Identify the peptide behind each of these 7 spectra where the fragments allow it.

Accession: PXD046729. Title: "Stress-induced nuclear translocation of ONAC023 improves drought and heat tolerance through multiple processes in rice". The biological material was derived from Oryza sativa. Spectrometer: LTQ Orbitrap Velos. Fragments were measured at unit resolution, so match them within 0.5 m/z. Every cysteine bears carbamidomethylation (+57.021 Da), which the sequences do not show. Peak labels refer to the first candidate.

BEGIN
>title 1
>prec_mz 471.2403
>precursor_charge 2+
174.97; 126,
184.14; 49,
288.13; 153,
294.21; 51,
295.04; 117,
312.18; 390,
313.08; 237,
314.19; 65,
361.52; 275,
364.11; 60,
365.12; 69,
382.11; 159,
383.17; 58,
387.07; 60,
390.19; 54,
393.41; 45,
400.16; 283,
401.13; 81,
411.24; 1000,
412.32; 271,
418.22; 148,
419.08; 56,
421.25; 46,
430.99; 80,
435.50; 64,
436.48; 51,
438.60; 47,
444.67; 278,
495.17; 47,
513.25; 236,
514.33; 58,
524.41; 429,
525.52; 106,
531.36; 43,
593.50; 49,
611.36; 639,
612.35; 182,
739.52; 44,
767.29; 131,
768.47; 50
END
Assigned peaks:
ion	m/z
y1+	174.97
y3+	418.22
y4+	531.36
b3+	411.24
b4+	524.41
b5+	611.36
b6+	767.29
y3-H2O+	400.16
b5-H3PO4+	513.25
y3-H2O+ 13C	401.13
b3+ 13C	412.32
y3+ 13C	419.08
b4+ 13C	525.52
b5+ 13C	612.35
b6+ 13C	768.47
Top hit: SS(ph)RLSRR
Match confidence: 0.75
Also possible: S(ph)SRLSRR [0.15]
The site of the modification is ambiguous.

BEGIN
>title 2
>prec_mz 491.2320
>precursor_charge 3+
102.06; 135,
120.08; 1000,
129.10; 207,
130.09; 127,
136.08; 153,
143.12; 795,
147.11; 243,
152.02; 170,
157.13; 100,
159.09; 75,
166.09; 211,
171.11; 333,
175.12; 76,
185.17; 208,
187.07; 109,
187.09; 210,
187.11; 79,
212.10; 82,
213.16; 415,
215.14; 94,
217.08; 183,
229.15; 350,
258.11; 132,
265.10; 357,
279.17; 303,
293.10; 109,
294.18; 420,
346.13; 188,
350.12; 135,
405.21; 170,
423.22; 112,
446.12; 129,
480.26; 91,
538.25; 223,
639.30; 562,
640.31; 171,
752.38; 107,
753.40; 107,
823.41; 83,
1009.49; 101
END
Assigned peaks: none
Top hit: not identified

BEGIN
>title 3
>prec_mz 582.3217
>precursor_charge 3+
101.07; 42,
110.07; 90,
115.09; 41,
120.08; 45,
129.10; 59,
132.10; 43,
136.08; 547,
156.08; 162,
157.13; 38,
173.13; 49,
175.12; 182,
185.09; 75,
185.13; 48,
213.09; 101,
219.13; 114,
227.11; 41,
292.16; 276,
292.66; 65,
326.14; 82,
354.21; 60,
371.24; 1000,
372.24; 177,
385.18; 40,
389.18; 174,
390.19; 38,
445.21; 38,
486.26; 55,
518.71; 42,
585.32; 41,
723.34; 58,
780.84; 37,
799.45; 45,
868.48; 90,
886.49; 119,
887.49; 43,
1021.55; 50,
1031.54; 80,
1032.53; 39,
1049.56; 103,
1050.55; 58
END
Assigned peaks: none
Top hit: no peptide assigned

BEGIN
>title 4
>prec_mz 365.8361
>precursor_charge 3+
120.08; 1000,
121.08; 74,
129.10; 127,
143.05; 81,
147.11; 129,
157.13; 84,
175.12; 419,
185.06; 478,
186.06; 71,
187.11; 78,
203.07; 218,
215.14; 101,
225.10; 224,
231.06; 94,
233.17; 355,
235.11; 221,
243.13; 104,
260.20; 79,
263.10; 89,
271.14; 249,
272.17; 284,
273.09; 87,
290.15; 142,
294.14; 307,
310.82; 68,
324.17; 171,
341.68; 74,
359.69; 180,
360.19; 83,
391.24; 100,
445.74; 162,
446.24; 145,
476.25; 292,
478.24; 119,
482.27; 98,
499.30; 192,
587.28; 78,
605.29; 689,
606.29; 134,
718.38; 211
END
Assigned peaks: none
Top hit: not identified

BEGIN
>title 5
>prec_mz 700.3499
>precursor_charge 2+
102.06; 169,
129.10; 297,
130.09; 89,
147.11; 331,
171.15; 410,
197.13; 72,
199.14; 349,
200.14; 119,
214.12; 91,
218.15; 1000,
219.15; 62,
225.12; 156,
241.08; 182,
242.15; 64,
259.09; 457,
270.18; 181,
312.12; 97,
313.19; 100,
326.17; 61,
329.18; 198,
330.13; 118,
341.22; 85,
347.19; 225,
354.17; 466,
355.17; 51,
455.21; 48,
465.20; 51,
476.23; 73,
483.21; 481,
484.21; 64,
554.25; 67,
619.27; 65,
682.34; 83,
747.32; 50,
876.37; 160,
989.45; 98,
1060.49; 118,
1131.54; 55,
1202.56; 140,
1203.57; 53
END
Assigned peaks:
ion	m/z
y1+	147.11
y2+	218.15
y7+	876.37
y1-H2O+	129.10
y9-H3PO4+	1060.49
b2-NH3+	225.12
b3-NH3+	326.17
b5-H3PO4+	554.25
b6-H3PO4+	682.34
a2+	214.12
Top hit: QLTT(ph)KQDRMAK
Match confidence: 0.80
Also possible: QLT(ph)TKQDRMAK [0.20]
The site of the modification is ambiguous.

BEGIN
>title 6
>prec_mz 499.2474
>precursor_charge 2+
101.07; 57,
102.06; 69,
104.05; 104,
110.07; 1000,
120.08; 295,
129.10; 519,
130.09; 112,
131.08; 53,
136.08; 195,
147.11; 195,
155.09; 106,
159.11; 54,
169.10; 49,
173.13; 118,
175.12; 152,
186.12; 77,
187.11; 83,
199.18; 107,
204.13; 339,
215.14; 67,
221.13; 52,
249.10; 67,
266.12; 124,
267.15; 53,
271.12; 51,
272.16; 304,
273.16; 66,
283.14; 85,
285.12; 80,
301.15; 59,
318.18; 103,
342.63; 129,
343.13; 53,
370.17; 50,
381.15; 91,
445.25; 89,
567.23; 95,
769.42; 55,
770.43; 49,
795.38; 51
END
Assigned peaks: none
Top hit: no reliable match

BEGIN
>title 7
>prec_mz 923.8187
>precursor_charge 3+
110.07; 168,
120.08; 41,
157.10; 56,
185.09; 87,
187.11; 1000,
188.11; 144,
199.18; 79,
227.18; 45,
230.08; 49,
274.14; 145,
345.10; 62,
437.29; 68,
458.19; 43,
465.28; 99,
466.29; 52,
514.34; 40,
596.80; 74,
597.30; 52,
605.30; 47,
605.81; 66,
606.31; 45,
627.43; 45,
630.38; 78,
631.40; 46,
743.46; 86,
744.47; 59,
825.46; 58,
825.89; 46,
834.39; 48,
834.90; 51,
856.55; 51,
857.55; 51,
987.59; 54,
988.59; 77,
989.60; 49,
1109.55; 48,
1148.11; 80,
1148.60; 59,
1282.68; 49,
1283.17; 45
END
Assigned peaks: none
Top hit: no confident match